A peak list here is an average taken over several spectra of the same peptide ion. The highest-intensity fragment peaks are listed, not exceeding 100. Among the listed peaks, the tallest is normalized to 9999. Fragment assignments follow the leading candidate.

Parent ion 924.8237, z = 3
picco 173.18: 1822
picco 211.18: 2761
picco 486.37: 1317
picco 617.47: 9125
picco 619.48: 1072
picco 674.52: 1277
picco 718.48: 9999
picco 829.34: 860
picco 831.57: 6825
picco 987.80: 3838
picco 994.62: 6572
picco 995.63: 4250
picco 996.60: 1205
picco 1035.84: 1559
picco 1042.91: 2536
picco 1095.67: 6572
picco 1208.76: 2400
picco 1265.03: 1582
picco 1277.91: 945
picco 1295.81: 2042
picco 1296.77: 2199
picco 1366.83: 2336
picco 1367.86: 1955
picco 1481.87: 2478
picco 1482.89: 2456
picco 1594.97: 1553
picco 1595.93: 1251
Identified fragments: 173.18: y_3^2 +PTK; 617.47: y_7; 718.48: y_8 +T; 831.57: y_9 +L; 994.62: y_10 +Y; 1095.67: y_11 +T; 1208.76: y_12 +L; 1295.81: y_13 +S; 1366.83: y_14 +A; 1481.87: y_15 +D; 1594.97: y_16 +L; 987.80: y_20^2; 1042.91: y_21-H2O^2; 1265.03: y_25-H2O^2; 995.63: y_10+i; 1367.86: y_14+i; 1482.89: y_15+i; 1595.93: y_16+i
Leading candidate: LLSPIFQGQGHLDASLTYLTGASGPTK (confidence 0.90)
Mods: none; Molecular formula: C125H198N32O39; Share of listed intensity explained: 84%; Backbone bonds with an ion: 12 of 26

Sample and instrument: Species: Zea mays. Spectra were acquired by HCD fragmentation. The fragment scans are low resolution (about ±0.5 m/z).